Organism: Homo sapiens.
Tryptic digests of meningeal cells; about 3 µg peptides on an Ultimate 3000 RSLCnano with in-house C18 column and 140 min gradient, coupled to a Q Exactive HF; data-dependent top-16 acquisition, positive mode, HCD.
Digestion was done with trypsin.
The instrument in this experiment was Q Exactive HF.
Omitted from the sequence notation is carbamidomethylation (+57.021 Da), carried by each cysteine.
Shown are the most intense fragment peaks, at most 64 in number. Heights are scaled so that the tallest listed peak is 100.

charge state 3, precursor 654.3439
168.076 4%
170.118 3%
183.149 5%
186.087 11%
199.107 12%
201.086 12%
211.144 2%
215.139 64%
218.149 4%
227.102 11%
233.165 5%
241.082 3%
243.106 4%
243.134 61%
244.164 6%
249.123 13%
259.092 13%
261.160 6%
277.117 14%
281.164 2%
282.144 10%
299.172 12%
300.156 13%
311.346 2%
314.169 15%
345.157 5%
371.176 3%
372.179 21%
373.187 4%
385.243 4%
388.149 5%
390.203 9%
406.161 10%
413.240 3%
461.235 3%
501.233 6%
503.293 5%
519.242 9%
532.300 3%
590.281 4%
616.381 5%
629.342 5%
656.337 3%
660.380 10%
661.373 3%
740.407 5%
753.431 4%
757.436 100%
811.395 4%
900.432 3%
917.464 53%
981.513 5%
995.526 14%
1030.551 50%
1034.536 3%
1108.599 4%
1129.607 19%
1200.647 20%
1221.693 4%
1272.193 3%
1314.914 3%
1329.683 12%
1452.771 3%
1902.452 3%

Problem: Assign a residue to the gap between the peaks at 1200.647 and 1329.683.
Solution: The residue matching the gap of 129.036 is glutamate (E), residue mass 129.043.

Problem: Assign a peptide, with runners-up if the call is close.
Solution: IEEFLEAVLCPPRYPK - 99%

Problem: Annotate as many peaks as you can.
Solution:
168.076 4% [?]
170.118 3% [?]
183.149 5% [?]
186.087 11% [?]
199.107 12% [?]
201.086 12% [int EA]
211.144 2% [?]
215.139 64% [a2]
218.149 4% [?]
227.102 11% [?]
233.165 5% [int FL-CO]
241.082 3% [int EE-H2O]
243.106 4% [?]
243.134 61% [b2]
244.164 6% [y2]
249.123 13% [int EF-CO]
259.092 13% [int EE]
261.160 6% [int FL]
277.117 14% [int EF]
281.164 2% [?]
282.144 10% [int EAV-H2O]
299.172 12% [?]
300.156 13% [int EAV]
311.346 2% [?]
314.169 15% [int LEA]
345.157 5% [?]
371.176 3% [int LCP]
372.179 21% [b3]
373.187 4% [int VLC]
385.243 4% [?]
388.149 5% [int EEF-H2O]
390.203 9% [y3-NH3]
406.161 10% [int EEF]
413.240 3% [int LEAV]
461.235 3% [int FLEA]
501.233 6% [b4-H2O]
503.293 5% [?]
519.242 9% [b4]
532.300 3% [?]
590.281 4% [?]
616.381 5% [?]
629.342 5% [?]
656.337 3% [y11-H2O²⁺]
660.380 10% [y5]
661.373 3% [?]
740.407 5% [y6-NH3]
753.431 4% [?]
757.436 100% [y6]
811.395 4% [?]
900.432 3% [y7-NH3]
917.464 53% [y7]
981.513 5% [?]
995.526 14% [?]
1030.551 50% [y8]
1034.536 3% [?]
1108.599 4% [?]
1129.607 19% [y9]
1200.647 20% [y10]
1221.693 4% [?]
1272.193 3% [?]
1314.914 3% [?]
1329.683 12% [y11]
1452.771 3% [?]
1902.452 3% [?]

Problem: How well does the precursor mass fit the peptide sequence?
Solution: Theoretical m/z = 654.3449, thus error = -1.5 ppm.

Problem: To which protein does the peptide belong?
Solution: Chloride intracellular channel protein 1 (CLIC1, O00299), residues 80 to 95.

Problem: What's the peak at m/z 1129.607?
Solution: m/z 1129.607 is y9: the last 9 residues (VLCPPRYPK), charge 1+.